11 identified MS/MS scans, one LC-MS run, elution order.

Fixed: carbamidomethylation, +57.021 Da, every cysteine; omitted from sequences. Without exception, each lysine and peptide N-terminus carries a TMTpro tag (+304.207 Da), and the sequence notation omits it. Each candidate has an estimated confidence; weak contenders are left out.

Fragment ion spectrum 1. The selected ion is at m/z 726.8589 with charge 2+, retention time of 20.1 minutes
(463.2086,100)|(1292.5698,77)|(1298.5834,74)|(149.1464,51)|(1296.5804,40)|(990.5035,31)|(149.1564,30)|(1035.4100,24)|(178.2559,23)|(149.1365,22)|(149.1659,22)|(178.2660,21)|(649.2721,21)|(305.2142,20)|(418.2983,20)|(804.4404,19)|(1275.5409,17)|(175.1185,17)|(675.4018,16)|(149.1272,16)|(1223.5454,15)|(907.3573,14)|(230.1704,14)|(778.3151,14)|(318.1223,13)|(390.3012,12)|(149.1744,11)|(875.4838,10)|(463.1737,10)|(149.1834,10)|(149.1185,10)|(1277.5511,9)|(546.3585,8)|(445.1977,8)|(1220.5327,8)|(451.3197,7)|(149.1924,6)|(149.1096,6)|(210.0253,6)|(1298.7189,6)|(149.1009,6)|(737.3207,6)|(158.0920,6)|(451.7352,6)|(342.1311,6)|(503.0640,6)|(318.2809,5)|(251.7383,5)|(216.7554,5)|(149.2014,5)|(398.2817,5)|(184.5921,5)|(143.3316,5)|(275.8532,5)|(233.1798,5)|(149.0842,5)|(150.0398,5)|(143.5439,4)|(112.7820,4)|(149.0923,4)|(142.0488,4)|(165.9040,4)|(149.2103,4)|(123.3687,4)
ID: LQEEADQCR, probability 99%
Fragment assignments: [(158.0920, "y1-17"), (175.1185, "y1"), (305.2142, "tag ion"), (318.1223, "y2-17"), (390.3012, "a1"), (418.2983, "b1"), (445.1977, "y3-18"), (463.2086, "y3"), (546.3585, "b2"), (649.2721, "y5"), (675.4018, "b3"), (778.3151, "y6"), (804.4404, "b4"), (875.4838, "b5"), (907.3573, "y7"), (990.5035, "b6"), (1035.4100, "y8")]

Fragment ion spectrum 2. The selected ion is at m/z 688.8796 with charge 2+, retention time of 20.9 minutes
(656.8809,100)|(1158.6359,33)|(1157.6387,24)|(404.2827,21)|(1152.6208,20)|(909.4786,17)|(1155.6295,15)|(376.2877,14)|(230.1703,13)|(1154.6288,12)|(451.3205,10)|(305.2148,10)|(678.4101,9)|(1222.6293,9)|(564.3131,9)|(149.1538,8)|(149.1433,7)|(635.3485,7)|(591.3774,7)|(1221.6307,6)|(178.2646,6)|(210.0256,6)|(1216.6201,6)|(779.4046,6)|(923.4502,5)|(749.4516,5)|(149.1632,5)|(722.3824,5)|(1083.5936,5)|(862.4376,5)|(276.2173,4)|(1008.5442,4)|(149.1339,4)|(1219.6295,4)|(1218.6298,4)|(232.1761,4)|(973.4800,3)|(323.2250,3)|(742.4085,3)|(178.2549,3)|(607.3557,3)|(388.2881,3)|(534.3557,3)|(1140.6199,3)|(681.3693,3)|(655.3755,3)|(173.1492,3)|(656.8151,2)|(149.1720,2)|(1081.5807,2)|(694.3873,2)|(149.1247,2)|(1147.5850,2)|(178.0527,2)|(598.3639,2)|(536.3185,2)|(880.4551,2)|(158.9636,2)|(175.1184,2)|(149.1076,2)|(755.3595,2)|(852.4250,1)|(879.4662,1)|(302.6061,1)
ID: VCASGM[Oxidation]K, probability 99%
Fragment assignments: [(305.2148, "tag ion"), (376.2877, "a1"), (404.2827, "b1"), (451.3205, "y1"), (534.3557, "y2-64"), (536.3185, "a2"), (564.3131, "b2"), (591.3774, "y3-64"), (607.3557, "a3"), (635.3485, "b3"), (655.3755, "y3"), (656.8809, "parent-64^2+"), (678.4101, "y4-64"), (694.3873, "a4"), (722.3824, "b4"), (742.4085, "y4"), (749.4516, "y5-64"), (779.4046, "b5"), (862.4376, "b6-64"), (909.4786, "y6-64"), (973.4800, "y6")]

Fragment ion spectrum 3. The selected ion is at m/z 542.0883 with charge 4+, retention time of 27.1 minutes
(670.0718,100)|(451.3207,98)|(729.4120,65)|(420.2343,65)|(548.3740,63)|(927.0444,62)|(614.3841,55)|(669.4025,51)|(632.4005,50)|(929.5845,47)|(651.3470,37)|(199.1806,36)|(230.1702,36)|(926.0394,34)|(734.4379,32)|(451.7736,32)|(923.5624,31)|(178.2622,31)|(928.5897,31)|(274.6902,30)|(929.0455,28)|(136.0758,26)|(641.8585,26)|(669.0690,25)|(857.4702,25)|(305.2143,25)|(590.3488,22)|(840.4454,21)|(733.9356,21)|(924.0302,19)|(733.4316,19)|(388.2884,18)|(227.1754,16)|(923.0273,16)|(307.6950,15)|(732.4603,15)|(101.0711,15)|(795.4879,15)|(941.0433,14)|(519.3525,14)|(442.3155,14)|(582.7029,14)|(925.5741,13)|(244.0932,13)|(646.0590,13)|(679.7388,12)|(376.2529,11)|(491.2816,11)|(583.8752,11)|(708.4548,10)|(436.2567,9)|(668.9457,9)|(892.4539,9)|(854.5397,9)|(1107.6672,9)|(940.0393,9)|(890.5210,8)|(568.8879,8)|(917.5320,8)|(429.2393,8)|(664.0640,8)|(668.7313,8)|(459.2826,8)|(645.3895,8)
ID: DAVVGRPPADKK, probability 99%
Fragment assignments: [(305.2143, "tag ion"), (442.3155, "y2^2+"), (451.3207, "y1"), (451.7736, "b6^2+"), (491.2816, "b2"), (582.7029, "y11^3+"), (583.8752, "y5^2+"), (590.3488, "b3"), (632.4005, "y6^2+"), (641.8585, "b10^2+")]

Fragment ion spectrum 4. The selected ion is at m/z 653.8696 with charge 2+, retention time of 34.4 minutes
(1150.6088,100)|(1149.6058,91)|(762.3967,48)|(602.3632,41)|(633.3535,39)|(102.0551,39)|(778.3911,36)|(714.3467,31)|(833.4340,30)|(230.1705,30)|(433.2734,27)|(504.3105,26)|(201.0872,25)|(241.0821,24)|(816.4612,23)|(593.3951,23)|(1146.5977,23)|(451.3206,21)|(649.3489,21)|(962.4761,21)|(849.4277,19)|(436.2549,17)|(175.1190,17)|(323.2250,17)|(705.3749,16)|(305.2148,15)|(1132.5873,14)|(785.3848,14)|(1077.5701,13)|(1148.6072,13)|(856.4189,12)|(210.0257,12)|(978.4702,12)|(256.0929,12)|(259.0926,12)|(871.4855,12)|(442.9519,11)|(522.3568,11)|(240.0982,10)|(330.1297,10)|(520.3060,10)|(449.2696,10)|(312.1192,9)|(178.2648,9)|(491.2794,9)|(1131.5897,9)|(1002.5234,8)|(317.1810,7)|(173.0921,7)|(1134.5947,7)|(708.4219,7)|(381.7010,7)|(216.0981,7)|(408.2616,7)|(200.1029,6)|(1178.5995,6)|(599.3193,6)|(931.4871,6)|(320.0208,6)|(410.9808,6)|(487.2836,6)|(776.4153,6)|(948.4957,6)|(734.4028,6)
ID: ADVDAATLAR, probability 90%
Fragment assignments: [(175.1190, "y1"), (305.2148, "tag ion"), (491.2794, "b2"), (602.3632, "y6"), (705.3749, "b4"), (776.4153, "b5"), (816.4612, "y8"), (931.4871, "y9"), (948.4957, "b7")]

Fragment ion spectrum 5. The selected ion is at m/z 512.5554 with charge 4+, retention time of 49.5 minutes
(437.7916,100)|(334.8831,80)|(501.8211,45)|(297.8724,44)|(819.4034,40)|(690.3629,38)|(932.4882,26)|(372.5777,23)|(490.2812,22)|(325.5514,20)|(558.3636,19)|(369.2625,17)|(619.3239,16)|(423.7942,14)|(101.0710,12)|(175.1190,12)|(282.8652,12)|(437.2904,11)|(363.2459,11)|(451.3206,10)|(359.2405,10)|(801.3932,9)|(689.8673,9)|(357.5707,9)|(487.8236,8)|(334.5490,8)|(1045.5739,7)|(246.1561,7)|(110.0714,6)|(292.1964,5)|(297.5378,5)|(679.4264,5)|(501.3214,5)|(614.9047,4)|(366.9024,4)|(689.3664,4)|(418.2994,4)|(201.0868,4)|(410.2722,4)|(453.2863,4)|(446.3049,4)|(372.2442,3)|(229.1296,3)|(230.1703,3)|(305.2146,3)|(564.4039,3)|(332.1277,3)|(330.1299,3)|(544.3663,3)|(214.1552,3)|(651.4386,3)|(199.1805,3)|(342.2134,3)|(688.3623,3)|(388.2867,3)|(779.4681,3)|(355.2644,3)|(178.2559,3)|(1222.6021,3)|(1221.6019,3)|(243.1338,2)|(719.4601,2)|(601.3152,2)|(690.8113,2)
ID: KHQLLEAEMLAR, probability 99%
Fragment assignments: [(101.0710, "Imm-Q"), (110.0714, "Imm-H"), (175.1190, "y1"), (201.0868, "int(EA)"), (229.1296, "y2-17"), (243.1338, "int(LE)"), (246.1561, "y2"), (292.1964, "b2^3+"), (305.2146, "tag ion"), (330.1299, "int(EAE)"), (332.1277, "int(AEM)"), (334.8831, "b3^3+"), (342.2134, "y3-17"), (359.2405, "y3"), (369.2625, "b1^2+"), (372.5777, "b4^3+"), (410.2722, "b5^3+"), (437.7916, "b2^2+"), (453.2863, "b6^3+"), (490.2812, "y4"), (501.8211, "b3^2+"), (558.3636, "b4^2+"), (601.3152, "y5-18"), (614.9047, "b5^2+"), (619.3239, "y5"), (679.4264, "b6^2+"), (690.3629, "y6"), (779.4681, "b8^2+"), (801.3932, "y7-18"), (819.4034, "y7"), (932.4882, "y8"), (1045.5739, "y9")]

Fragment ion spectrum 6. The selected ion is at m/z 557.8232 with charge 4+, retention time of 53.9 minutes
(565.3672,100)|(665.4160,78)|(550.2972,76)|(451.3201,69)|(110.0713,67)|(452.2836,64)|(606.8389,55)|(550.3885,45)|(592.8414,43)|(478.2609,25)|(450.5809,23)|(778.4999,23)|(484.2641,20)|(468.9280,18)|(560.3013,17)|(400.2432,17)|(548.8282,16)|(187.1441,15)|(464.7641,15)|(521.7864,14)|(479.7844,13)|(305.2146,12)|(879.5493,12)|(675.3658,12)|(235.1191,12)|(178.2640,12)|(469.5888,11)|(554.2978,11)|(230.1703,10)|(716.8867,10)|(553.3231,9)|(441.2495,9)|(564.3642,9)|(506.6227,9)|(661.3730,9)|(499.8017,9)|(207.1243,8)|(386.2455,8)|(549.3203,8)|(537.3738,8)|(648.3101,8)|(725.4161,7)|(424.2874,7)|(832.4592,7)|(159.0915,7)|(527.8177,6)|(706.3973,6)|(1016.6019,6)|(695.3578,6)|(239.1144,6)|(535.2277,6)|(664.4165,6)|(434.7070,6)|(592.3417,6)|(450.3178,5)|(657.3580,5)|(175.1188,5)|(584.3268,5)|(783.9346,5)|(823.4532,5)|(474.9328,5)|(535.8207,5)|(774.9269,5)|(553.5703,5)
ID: FIPHENGIHTIDVK, probability 99%
Fragment assignments: [(110.0713, "Imm-H"), (207.1243, "int(PH-28)"), (235.1191, "int(PH)"), (239.1144, "int(HT)"), (305.2146, "tag ion"), (400.2432, "b4^2+"), (424.2874, "a1"), (450.5809, "b9^3+"), (451.3201, "y1"), (452.2836, "b1"), (464.7641, "b5^2+"), (484.2641, "b10^3+"), (499.8017, "y6-18^2+"), (521.7864, "b6^2+"), (535.2277, "int(PHENG)"), (537.3738, "a2"), (550.2972, "b7^2+"), (550.3885, "y2"), (553.3231, "parent-18^4+"), (553.5703, "parent-17^4+"), (560.3013, "b12^3+"), (565.3672, "b2"), (606.8389, "b8^2+"), (648.3101, "int(PHENGI)"), (665.4160, "y3"), (675.3658, "b9^2+"), (706.3973, "y10-18^2+"), (716.8867, "b10-18^2+"), (774.9269, "y11-18^2+"), (778.4999, "y4"), (783.9346, "y11^2+"), (823.4532, "y12-18^2+"), (832.4592, "y12^2+"), (879.5493, "y5"), (1016.6019, "y6")]

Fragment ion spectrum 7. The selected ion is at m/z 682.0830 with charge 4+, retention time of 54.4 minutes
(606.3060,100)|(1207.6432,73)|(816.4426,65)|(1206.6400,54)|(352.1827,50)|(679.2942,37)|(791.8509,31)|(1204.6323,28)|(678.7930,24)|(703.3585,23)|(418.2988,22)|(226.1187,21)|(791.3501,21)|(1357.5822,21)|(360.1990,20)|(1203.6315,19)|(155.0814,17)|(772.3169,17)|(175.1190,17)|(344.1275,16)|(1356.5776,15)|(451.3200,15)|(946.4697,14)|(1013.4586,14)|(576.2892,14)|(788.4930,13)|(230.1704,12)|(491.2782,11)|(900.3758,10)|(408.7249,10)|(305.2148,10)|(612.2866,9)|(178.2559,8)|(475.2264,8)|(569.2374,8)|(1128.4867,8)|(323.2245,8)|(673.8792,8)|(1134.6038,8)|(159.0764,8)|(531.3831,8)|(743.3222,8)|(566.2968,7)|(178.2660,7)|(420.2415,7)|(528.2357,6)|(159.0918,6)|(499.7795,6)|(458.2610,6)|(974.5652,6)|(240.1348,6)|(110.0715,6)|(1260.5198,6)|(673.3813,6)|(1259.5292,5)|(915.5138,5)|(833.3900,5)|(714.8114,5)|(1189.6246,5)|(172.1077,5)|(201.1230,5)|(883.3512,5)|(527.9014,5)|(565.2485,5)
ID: DADPLVTGAPGAPMDLQCHDANR, probability 99%
Fragment assignments: [(110.0715, "Imm-H"), (175.1190, "y1"), (226.1187, "int(GAP)"), (305.2148, "tag ion"), (344.1275, "int(PMD)"), (360.1990, "y3"), (420.2415, "b1"), (475.2264, "y4"), (491.2782, "b2"), (527.9014, "y14^3+"), (528.2357, "y14^3+ 13C"), (569.2374, "int(PGAPMD)"), (606.3060, "b3"), (612.2866, "y5"), (678.7930, "y11^2+"), (679.2942, "y11^2+ 13C"), (703.3585, "b4"), (772.3169, "y6"), (791.3501, "y14^2+"), (791.8509, "y14^2+ 13C"), (816.4426, "b5"), (883.3512, "y7-17"), (900.3758, "y7"), (915.5138, "b6"), (1013.4586, "y8"), (1128.4867, "y9"), (1259.5292, "y10"), (1356.5776, "y11"), (1357.5822, "y11 13C")]
Probably mixed in: IIQEWQSR (2+, m/z 682.39): b2 531.3831, y4 576.2892, y6 833.3900, y7 946.4697, b5 974.5652

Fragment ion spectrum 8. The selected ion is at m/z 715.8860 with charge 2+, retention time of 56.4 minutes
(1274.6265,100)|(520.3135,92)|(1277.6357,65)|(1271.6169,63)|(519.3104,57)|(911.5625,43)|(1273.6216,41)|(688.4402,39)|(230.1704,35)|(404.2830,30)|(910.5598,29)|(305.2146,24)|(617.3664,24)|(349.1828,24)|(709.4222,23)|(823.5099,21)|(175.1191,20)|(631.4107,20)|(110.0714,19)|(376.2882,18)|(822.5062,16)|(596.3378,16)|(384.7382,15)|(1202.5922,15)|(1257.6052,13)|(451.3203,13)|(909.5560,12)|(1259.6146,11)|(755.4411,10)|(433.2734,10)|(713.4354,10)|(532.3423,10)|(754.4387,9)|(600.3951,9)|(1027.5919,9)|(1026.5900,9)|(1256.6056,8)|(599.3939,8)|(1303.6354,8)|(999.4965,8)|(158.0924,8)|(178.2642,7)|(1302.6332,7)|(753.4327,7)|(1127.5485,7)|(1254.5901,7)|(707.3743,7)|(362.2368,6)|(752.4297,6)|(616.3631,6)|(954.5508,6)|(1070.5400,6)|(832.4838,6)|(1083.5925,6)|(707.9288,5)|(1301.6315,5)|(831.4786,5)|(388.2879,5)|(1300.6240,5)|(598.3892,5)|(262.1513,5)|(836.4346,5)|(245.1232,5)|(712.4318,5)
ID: GAYLLMESSR, probability 90%
Fragment assignments: [(158.0924, "y1-17"), (175.1191, "y1"), (245.1232, "y2-17"), (262.1513, "y2"), (305.2146, "tag ion"), (349.1828, "y3"), (362.2368, "b1"), (433.2734, "b2"), (596.3378, "b3"), (707.3743, "parent-17^2+"), (709.4222, "b4"), (822.5062, "b5")]

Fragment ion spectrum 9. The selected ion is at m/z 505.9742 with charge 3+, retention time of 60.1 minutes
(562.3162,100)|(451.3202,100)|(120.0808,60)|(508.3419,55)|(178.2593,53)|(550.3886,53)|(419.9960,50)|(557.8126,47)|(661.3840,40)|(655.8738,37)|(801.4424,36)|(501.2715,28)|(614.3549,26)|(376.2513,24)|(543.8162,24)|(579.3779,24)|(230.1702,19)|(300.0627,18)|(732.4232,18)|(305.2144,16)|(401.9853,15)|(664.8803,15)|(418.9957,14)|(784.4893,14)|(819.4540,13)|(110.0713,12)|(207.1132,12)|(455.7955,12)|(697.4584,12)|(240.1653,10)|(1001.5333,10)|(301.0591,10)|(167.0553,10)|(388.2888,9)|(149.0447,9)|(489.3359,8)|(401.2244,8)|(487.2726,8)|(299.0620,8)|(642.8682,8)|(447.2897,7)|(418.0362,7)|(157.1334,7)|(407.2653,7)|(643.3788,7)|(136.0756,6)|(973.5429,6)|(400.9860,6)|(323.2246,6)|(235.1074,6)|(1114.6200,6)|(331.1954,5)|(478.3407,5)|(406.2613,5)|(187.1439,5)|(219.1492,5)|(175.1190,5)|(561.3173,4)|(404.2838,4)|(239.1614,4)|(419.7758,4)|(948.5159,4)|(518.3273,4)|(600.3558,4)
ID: AADVASFVK, probability 99%
Fragment assignments: [(120.0808, "Imm-F"), (207.1132, "int(SF-28)"), (235.1074, "int(SF)"), (305.2144, "tag ion"), (376.2513, "b1"), (447.2897, "b2"), (451.3202, "y1"), (550.3886, "y2"), (562.3162, "b3"), (643.3788, "b4-18"), (661.3840, "b4"), (697.4584, "y3"), (732.4232, "b5"), (784.4893, "y4"), (801.4424, "b6-18"), (819.4540, "b6"), (948.5159, "b7-18")]

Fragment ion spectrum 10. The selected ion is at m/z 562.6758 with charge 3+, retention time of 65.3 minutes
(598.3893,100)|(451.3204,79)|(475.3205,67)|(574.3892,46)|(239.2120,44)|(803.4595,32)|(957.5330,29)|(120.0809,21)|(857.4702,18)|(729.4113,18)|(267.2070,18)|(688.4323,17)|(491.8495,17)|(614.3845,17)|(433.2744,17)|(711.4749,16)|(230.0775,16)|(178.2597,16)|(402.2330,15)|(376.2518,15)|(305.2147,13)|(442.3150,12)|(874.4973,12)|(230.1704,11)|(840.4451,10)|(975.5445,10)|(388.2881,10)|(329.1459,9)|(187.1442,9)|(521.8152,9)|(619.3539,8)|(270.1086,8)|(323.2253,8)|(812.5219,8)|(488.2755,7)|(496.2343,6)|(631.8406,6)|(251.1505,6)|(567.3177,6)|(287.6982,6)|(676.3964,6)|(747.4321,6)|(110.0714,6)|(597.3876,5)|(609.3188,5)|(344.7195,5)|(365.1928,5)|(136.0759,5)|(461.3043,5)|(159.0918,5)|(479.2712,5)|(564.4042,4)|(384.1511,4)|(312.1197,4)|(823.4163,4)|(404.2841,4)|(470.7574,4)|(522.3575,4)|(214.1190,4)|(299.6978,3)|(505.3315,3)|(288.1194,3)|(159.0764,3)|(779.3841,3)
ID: AVVNDATIFK, probability 99%
Fragment assignments: [(120.0809, "Imm-F"), (214.1190, "int(VN)"), (230.0775, "int(ND)"), (270.1086, "int(DAT-18)"), (288.1194, "int(DAT)"), (299.6978, "y2^2+"), (305.2147, "tag ion"), (329.1459, "int(VND)"), (376.2518, "b1"), (433.2744, "y5-18^2+"), (451.3204, "y1"), (475.3205, "b2"), (574.3892, "b3"), (598.3893, "y2"), (688.4323, "b4"), (711.4749, "y3"), (803.4595, "b5"), (812.5219, "y4"), (857.4702, "b6-17"), (874.4973, "b6"), (957.5330, "b7-18"), (975.5445, "b7")]

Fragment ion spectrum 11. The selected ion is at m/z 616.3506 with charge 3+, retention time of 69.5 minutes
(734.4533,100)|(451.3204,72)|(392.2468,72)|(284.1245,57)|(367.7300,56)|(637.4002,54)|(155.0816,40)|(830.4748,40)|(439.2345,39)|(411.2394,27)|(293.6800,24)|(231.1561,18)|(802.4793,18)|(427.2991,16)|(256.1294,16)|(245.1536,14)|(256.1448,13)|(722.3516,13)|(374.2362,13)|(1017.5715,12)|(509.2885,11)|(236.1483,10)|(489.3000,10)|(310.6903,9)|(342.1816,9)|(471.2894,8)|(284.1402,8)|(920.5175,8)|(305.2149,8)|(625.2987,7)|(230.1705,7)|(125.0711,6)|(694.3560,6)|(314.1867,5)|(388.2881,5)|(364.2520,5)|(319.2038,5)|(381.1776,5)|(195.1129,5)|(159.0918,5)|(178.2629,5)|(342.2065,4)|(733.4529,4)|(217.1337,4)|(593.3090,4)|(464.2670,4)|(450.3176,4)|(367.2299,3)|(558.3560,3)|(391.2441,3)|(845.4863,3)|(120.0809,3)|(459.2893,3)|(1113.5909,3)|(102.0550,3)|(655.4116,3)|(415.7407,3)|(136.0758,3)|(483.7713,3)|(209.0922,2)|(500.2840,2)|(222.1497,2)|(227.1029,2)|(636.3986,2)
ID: SPPPFPGEPWK, probability 99%
Fragment assignments: [(102.0550, "Imm-E"), (120.0809, "Imm-F"), (155.0816, "int(PG)"), (159.0918, "Imm-W"), (195.1129, "int(PP)"), (209.0922, "int(EP-18)"), (227.1029, "int(EP)"), (256.1448, "int(PW-28)"), (284.1245, "int(PGE)"), (284.1402, "int(PW)"), (305.2149, "tag ion"), (310.6903, "y2-17^2+"), (319.2038, "y2^2+"), (342.1816, "int(PPF)"), (364.2520, "a1"), (367.7300, "y3^2+"), (381.1776, "int(PGEP)"), (392.2468, "b1"), (439.2345, "int(PPPF)"), (451.3204, "y1"), (471.2894, "b2-18"), (489.3000, "b2"), (500.2840, "y6-18^2+"), (509.2885, "y6^2+"), (558.3560, "a3"), (593.3090, "int(PPPFPG)"), (625.2987, "int(PPFPGE)"), (637.4002, "y2"), (734.4533, "y3"), (802.4793, "a5"), (830.4748, "b5"), (845.4863, "y4-18"), (920.5175, "y5"), (1017.5715, "y6"), (1113.5909, "b8")]

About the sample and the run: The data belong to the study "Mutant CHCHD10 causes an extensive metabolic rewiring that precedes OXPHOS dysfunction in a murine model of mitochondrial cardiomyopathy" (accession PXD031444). Origin (species): Mus musculus. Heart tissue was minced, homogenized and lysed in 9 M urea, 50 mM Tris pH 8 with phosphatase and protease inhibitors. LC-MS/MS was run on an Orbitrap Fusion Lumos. Sample conditions: material: heart. The digestion used trypsin. Fragment spectra were generated by HCD and measured on Orbitrap Fusion Lumos.